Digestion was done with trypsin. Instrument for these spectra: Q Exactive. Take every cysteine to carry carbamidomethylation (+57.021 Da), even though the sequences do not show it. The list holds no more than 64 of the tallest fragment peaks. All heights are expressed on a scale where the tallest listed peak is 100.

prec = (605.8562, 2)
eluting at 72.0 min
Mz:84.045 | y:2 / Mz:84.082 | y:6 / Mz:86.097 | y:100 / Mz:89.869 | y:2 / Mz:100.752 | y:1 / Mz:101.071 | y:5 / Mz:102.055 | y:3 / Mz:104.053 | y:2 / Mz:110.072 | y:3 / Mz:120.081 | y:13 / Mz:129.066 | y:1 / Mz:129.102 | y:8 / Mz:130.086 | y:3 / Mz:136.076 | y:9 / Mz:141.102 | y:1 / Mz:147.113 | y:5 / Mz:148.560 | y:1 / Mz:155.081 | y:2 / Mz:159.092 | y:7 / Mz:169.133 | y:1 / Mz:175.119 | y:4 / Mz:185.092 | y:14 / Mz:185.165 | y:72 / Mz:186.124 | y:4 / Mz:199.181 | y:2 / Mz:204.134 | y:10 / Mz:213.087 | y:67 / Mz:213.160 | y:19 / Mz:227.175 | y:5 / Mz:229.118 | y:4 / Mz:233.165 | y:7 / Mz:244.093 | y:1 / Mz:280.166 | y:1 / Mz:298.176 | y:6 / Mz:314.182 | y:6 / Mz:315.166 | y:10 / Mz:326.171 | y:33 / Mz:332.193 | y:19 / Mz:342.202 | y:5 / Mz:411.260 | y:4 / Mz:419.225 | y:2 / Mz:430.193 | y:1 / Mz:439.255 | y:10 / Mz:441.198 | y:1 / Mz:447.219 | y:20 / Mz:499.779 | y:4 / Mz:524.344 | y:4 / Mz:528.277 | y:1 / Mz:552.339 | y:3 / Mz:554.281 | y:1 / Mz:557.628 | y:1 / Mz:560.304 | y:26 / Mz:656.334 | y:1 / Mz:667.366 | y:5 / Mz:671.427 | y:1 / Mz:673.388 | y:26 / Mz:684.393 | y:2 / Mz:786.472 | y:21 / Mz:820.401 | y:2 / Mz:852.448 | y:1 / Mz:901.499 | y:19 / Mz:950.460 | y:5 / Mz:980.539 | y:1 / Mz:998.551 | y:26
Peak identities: 147.11 y1 +K | 204.13 y2 +G | 332.19 y3 +Q | 447.22 y4 +D | 560.30 y5 +L | 673.39 y6 +L | 786.47 y7 +I | 901.50 y8 +D | 998.55 y9 +P | 499.78 y9++ | 213.16 b2 +IV | 129.10 y1-H2O | 130.09 y1-NH3 | 186.12 y2-H2O | 314.18 y3-H2O | 315.17 y3-NH3 | 430.19 y4-NH3 | 980.54 y9-H2O | 185.17 a2 | 185.09 int PD-CO | 199.18 int IL-CO | 213.09 int PD | 227.18 int IL | 229.12 int DI | 244.09 int DQ | 326.17 int PDI | 342.20 int DIL | 439.26 int PDIL | 552.34 int PDILL | 667.37 int PDILLD | 84.05 immonium Q-NH3 | 84.08 immonium K-NH3 | 86.10 immonium L/I | 101.07 immonium Q
Proposed peptides:
  IVPDILLDQGK, 0.99
Chemical formula: C55H95N13O17
Theoretical neutral mass: 1209.6969 Da
Precursor mass error: +0.8 ppm
Intensity explained: 86%
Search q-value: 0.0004
Residues whose order the peaks leave open: I1-V2